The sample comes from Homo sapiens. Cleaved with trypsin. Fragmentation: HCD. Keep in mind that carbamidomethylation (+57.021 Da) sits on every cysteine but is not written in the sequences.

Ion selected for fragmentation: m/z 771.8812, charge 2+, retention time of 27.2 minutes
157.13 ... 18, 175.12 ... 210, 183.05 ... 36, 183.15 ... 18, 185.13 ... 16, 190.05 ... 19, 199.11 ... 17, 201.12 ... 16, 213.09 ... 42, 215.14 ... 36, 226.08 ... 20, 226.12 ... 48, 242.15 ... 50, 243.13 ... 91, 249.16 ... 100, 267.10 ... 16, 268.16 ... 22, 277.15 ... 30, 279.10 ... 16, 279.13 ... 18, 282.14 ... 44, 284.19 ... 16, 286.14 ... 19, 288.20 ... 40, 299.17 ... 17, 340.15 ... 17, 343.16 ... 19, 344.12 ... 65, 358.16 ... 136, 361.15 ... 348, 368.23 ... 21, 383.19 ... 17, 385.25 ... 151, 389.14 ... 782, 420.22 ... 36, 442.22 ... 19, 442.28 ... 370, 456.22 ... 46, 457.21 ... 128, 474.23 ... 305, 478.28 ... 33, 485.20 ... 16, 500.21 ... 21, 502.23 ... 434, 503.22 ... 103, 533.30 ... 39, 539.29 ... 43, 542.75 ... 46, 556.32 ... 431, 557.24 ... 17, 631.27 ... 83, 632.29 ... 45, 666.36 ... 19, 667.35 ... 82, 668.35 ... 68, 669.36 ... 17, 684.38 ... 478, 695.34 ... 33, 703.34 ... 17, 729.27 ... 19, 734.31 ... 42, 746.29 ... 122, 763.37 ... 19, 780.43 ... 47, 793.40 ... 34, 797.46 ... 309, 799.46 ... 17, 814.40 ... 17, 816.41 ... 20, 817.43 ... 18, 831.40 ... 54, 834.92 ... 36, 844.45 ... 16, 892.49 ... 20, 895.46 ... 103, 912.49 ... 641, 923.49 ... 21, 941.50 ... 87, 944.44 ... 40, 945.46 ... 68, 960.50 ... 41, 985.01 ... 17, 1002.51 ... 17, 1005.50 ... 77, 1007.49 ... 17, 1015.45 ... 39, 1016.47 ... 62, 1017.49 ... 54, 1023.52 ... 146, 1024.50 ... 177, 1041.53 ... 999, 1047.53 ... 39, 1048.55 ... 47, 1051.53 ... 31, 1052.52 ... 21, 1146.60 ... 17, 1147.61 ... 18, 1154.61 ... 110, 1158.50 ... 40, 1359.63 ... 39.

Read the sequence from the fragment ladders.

The precursor m/z of 771.8812 at charge 2+ translates to a neutral mass of 1541.748 Da.

y series, C-terminal end first, starting from the mass of water plus a proton (19.018):
y1 175.12: +156.10 = R
y2 288.20: +113.08 = L/I
y3 385.25: +97.05 = P
y4 442.28: +57.03 = G
y5 556.32: +114.04 = N
y6 684.38: +128.06 = Q
y7 797.46: +113.08 = L/I
y8 912.49: +115.03 = D
y9 1041.53: +129.04 = E
y10 1154.61: +113.08 = L/I
The last y ion falls 388.15 short of MH+, which corresponds to a gap of unknown composition

b ladder, read from the N-terminal end, beginning with a proton (1.007):
b? 226.08: +225.07 = a gap of unknown composition
b? 389.14: +163.06 = Y
b? 502.23: +113.09 = L/I
b? 631.27: +129.04 = E
b? 746.29: +115.02 = D
b? 1158.50: +412.21 = a gap of unknown composition
Between the last b ion and the whole peptide (MH+ - H2O): 366.24 = a gap of unknown composition

Reading, N- to C-terminus: [225.07]YLEDLQNGPLR (unresolved stretches are given as masses). I and L are not distinguished.

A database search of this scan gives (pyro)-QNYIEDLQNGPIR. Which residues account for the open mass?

225.07 Da is (pyro)-QN, whose residues add up to 225.075.
Total: 1541.747 Da calculated, 1541.748 Da from the precursor.

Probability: 99%
Ion assignments:
* 175.12 = y1
* 288.20 = y2
* 385.25 = y3
* 442.28 = y4
* 556.32 = y5
* 684.38 = y6
* 797.46 = y7
* 912.49 = y8
* 1041.53 = y9
* 1154.61 = y10
* 226.08 = b2
* 389.14 = b3
* 502.23 = b4
* 631.27 = b5
* 746.29 = b6
* 1158.50 = b10
* 368.23 = y3-NH3
* 539.29 = y5-NH3
* 667.35 = y6-NH3
* 780.43 = y7-NH3
* 895.46 = y8-NH3
* 1023.52 = y9-H2O
* 1024.50 = y9-NH3
* 485.20 = b4-NH3
* 729.27 = b6-NH3
* 361.15 = a3
* 474.23 = a4
* 763.37 = prec-NH3²⁺
* 215.14 = internal IE-CO
* 242.15 = internal LQ
* 243.13 = internal IE
* 249.16 = internal YI-CO
* 268.16 = internal GPI
* 277.15 = internal YI
* 340.15 = internal IED-H2O
* 358.16 = internal IED